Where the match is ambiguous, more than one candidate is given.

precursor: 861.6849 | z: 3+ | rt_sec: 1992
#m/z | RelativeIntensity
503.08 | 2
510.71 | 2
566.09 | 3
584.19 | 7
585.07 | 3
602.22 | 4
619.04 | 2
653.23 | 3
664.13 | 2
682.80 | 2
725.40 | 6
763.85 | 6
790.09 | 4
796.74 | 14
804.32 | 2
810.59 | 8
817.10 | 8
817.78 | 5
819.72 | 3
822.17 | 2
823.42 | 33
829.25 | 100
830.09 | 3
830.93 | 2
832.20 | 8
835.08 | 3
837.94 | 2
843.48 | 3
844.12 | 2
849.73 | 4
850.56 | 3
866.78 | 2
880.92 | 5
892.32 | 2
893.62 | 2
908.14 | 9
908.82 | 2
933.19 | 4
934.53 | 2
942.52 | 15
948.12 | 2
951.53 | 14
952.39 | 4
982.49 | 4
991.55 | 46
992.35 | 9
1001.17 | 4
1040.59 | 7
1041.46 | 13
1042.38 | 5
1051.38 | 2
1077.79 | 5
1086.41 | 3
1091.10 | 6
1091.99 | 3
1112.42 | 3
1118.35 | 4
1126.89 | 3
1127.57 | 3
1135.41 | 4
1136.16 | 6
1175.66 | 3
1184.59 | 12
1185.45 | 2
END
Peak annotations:
- y(7), 725.40
- y(11)(2+), 619.04
- y(16)(2+), 908.14
- y(17)(2+), 991.55
- y(21)(2+), 1184.59
- b(5), 503.08
- b(6), 602.22
- y(15)-98(2+), 810.59
- y(17)-98(2+), 942.52
- b(16)-98(2+), 880.92
- p-98(3+), 829.25
Peptide call: SQDATVS[Phospho]PGS[Phospho]EQSEKS[Phospho]PGPIVSR
P(correct): 0.80
Other possibilities: SQDATVS[Phospho]PGSEQS[Phospho]EKS[Phospho]PGPIVSR (0.10)
These differ only in where the modification sits.
Observed mass: 2582.033 Da

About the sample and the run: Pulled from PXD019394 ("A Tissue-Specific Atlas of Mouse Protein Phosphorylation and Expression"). Sample species: Mus musculus. Experimental condition: run type: fraction series; material: testis; extract: phosphopeptides, SCX-IMAC enrichment; fraction: 2. Digest: trypsin. For these measurements the instrument was LTQ Orbitrap and fragmentation was done by CID. The fragment scans are low resolution (about ±0.5 m/z).